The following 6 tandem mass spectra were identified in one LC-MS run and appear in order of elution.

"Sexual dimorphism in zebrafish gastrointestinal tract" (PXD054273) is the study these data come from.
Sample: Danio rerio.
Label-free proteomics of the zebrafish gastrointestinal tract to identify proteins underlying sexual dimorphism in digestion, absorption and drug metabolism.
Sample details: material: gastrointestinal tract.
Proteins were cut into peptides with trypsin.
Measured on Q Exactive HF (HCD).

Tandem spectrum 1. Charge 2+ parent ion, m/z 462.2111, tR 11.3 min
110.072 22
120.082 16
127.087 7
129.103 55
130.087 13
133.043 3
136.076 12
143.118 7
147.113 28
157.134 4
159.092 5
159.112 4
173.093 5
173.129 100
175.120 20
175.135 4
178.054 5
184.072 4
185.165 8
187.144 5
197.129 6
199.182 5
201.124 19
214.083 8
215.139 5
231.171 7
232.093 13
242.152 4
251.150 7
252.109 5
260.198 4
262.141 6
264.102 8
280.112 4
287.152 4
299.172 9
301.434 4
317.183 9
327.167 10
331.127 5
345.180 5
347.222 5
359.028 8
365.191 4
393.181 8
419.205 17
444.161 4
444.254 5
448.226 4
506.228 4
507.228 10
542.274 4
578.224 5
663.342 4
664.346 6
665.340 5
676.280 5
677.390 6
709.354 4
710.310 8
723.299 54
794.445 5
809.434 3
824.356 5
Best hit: SITDNMDK
Confidence: almost certain, 98%
Formula: C36H62N10O16S
Backbone bonds with an ion: 5 of 7
Residues whose order the peaks leave open: S1-I2, T3-D4
What each peak is: y1-H2O at 129.103, y1-NH3 at 130.087, y1 at 147.113, a2 at 173.129, b2 at 201.124, y2 at 262.141, internal TDN at 331.127, y3 at 393.181, y4 at 507.228, y6 at 723.299

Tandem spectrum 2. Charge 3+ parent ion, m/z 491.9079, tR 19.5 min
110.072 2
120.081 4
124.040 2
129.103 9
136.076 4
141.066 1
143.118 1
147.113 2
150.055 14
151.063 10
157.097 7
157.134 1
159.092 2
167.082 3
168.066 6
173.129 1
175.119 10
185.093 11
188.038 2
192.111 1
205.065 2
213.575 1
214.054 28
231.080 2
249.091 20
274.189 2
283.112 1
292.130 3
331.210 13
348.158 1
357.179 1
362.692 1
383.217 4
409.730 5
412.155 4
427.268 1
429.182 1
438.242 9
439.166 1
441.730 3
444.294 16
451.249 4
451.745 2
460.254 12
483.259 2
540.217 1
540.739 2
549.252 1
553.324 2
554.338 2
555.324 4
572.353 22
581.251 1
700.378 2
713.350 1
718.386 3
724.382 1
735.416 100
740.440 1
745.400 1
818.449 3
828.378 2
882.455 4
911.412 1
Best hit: KAIWM(+15.99)DC(+57.02)GIHAR
Confidence: highly likely, 90%
Formula: C63H100N20O17S2
Backbone bonds with an ion: 6 of 11
Residues whose order the peaks leave open: K1-I3, W4-M5, G8-I9, H10-A11
What each peak is: Imm-H at 110.072, Imm-W at 159.092, y1 at 175.119, y3^2+ at 192.111, y6^2+ at 357.179, y3 at 383.217, y9-CH4SO^2+ at 549.252, y5 at 553.324, y9^2+ at 581.251, y6 at 713.350, y7 at 828.378, y8-CH4SO at 911.412

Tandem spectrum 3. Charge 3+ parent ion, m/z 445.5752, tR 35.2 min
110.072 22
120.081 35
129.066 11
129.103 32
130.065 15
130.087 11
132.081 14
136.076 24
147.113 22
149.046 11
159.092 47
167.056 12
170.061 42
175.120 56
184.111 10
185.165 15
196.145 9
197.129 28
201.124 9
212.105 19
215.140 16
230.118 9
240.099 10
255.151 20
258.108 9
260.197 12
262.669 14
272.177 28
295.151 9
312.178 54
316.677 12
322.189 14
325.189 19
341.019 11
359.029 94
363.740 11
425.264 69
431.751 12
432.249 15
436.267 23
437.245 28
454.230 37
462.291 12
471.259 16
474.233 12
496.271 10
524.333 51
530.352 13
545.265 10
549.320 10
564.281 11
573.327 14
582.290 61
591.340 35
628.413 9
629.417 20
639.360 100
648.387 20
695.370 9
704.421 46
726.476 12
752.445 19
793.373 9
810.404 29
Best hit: (-17.03)-QTLEQIDVIHR
Confidence: almost certain, 99%
Formula: C58H95N17O19
Backbone bonds with an ion: 6 of 10
Residues whose order the peaks leave open: Q1-Q5
What each peak is: Imm-H at 110.072, y1 at 175.120, y4^2+ at 262.669, y2-NH3 at 295.151, y2 at 312.178, y3 at 425.264, y7-H2O^2+ at 431.751, y8-H2O^2+ at 496.271, y4 at 524.333, y5 at 639.360, y6 at 752.445, b7-H2O at 793.373

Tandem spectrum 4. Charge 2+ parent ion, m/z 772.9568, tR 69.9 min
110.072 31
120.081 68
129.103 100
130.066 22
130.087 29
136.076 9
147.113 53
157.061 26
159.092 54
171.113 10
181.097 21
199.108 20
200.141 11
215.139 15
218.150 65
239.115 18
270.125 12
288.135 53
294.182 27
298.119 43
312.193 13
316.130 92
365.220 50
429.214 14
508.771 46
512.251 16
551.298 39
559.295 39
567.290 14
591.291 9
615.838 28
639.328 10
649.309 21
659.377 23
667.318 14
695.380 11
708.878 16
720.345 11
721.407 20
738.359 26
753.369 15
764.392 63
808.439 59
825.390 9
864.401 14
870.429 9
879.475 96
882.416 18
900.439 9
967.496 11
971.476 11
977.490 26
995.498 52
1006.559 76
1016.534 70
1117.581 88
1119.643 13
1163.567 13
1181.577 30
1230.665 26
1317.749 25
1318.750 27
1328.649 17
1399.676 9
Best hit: KVPTLPTISFSLGGK
Confidence: highly likely, 90%
Formula: C72H121N17O20
Backbone bonds with an ion: 5 of 14
Residues whose order the peaks leave open: K1-V2, P3-T4, P6-I8, S9-G14
What each peak is: Imm-F at 120.081, y1-H2O at 129.103, y1-NH3 at 130.087, y1 at 147.113, y13^2+ at 659.377, y7 at 695.380, y10 at 1006.559, y11 at 1119.643, y13 at 1317.749, y13 iso1 at 1318.750
Likely interfering peptide: EWITHASGIWFAK (2+, m/z 773.40): y2 at 218.150, b2 at 316.130, y3 at 365.220, b3 at 429.214, y4 at 551.298, b5 at 667.318, y6 at 721.407, b6 at 738.359, y7 at 808.439, b7 at 825.390, y8 at 879.475, b8 at 882.416, b9 at 995.498, y9 at 1016.534, y10 at 1117.581, b10 at 1181.577, y11 at 1230.665, b11 at 1328.649, b12 at 1399.676

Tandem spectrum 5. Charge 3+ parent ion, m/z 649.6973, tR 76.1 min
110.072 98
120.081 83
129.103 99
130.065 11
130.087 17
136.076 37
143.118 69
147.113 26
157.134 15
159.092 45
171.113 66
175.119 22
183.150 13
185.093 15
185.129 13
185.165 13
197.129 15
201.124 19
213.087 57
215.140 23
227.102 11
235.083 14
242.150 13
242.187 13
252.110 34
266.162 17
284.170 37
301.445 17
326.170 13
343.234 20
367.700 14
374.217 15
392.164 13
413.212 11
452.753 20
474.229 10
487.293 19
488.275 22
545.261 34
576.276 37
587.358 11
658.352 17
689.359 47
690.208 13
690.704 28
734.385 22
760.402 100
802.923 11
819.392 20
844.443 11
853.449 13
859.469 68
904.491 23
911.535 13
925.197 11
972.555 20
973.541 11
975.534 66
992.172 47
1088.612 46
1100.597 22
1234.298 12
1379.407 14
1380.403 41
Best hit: KLTPFM(+15.99)LGALVALYEHK
Confidence: almost certain, 99%
Formula: C92H147N21O23S
Backbone bonds with an ion: 14 of 16
Residues whose order the peaks leave open: K1-L2, P4-F5
What each peak is: Imm-H at 110.072, Imm-F at 120.081, y1-H2O at 129.103, y1-NH3 at 130.087, Imm-Y at 136.076, internal LG-CO at 143.118, y1 at 147.113, internal AL-CO at 157.134, internal LG at 171.113, internal AL at 185.129, internal LT-H2O at 197.129, internal LT at 215.140, internal LGA at 242.150, b2 at 242.187, y2-H2O at 266.162, y2 at 284.170, b3 at 343.234, b6^2+ at 367.700, internal PFM(+15.99) at 392.164, y3 at 413.212, b8^2+ at 452.753, b9^2+ at 488.275, y4 at 576.276, b5 at 587.358, y5 at 689.359, b6 at 734.385, y6 at 760.402, y14^2+ at 802.923, y15-H2O^2+ at 844.443, y15^2+ at 853.449, y7 at 859.469, b8 at 904.491, b9-CH4SO at 911.535, y8 at 972.555, b9 at 975.534, b10 at 1088.612, y10 at 1100.597

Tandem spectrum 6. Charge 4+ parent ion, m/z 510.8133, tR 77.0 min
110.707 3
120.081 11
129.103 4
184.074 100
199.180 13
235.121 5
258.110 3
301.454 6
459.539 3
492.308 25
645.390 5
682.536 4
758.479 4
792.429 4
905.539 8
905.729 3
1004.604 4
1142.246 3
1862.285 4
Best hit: LIPHTILTFVFLEQLKK
Confidence: highly likely, 90%
Formula: C100H162N22O23
Backbone bonds with an ion: 4 of 16
Residues whose order the peaks leave open: L1-F9, E13-K17
What each peak is: Imm-F at 120.081, y1-H2O at 129.103, a2 at 199.180, y5 at 645.390, y6 at 758.479, y7 at 905.539, y8 at 1004.604